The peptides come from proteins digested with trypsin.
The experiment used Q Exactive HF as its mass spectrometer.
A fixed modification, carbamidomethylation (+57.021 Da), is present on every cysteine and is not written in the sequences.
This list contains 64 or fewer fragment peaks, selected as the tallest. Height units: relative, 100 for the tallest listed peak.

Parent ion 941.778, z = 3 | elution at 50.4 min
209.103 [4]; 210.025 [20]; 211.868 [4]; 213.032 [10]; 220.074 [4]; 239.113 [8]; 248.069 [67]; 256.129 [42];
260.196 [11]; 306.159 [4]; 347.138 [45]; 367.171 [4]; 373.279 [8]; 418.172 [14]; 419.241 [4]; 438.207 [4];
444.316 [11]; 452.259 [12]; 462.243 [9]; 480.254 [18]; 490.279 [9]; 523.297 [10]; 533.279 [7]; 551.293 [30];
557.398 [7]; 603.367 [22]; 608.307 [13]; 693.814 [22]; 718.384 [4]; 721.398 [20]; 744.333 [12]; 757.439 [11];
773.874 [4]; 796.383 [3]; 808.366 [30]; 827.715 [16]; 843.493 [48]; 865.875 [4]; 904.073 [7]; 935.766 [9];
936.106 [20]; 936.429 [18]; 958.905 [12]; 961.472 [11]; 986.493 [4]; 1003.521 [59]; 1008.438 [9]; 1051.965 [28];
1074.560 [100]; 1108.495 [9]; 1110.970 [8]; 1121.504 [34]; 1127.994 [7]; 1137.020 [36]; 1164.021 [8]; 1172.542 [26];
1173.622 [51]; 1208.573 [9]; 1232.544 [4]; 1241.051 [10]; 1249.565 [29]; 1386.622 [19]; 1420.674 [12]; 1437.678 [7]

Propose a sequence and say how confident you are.
1. IGATHAGISVGEDGATHQCNEDIALMR: 99%

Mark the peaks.
- 209.103: int. HA
- 239.113: int. TH
- 306.159: y2
- 367.171: int. THQ
- 419.241: y3
- 438.207: int. ATHQ
- 452.259: a5
- 462.243: b5-H2O
- 480.254: b5
- 490.279: y4
- 523.297: a6
- 533.279: b6-H2O
- 551.293: b6
- 603.367: y5
- 608.307: b7
- 693.814: y11++
- 718.384: y6
- 721.398: b8
- 744.333: y12++
- 808.366: y14++
- 865.875: y15++
- 904.073: y26+++
- 935.766: prec-H2O+++
- 936.106: prec-NH3+++
- 958.905: y17++
- 961.472: y8
- 1008.438: y18++
- 1051.965: y19++
- 1108.495: y20++
- 1110.970: b22++
- 1121.504: y9
- 1127.994: y21-H2O++
- 1137.020: y21++
- 1164.021: y22-NH3++
- 1172.542: y22++
- 1208.573: b13
- 1232.544: y10-NH3
- 1241.051: y23++
- 1249.565: y10
- 1386.622: y11
- 1437.678: b16